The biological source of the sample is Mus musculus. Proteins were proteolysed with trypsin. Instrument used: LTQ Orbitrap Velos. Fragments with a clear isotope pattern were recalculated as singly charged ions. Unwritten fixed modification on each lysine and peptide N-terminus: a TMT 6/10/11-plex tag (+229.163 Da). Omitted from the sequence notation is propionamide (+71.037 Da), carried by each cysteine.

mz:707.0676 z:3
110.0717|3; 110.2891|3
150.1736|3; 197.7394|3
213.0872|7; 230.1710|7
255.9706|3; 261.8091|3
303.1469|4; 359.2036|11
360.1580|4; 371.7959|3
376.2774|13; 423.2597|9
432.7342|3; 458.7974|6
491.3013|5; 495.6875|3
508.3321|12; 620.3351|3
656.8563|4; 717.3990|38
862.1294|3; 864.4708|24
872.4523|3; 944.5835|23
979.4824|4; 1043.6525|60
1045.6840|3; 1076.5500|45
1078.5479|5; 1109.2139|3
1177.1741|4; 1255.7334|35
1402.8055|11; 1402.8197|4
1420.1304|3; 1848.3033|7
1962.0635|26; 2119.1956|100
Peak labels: 213.09: int. PD, 230.17: intact tag, 359.20: y4^2+, 360.16: int. PDF, 376.28: y1, 423.26: b3^2+, 432.73: y5^2+, 491.30: y2, 620.34: y3, 717.40: y4, 864.47: y5, 872.45: b11^2+, 944.58: b4, 979.48: y6, 1043.65: b5, 1076.55: y7, 1255.73: b7, 1402.81: b8, 2119.20: p
Peptide: EKEVVPDFPEDK, very strong, 99%
PTMs: only the fixed ones; Molecular formula: C88[13C]12H158N17[15N]3O29; Calculated mass: 2118.1817 Da; Error: -0.4 ppm; Share of listed intensity explained: 79%; Observed mass: 2118.181 Da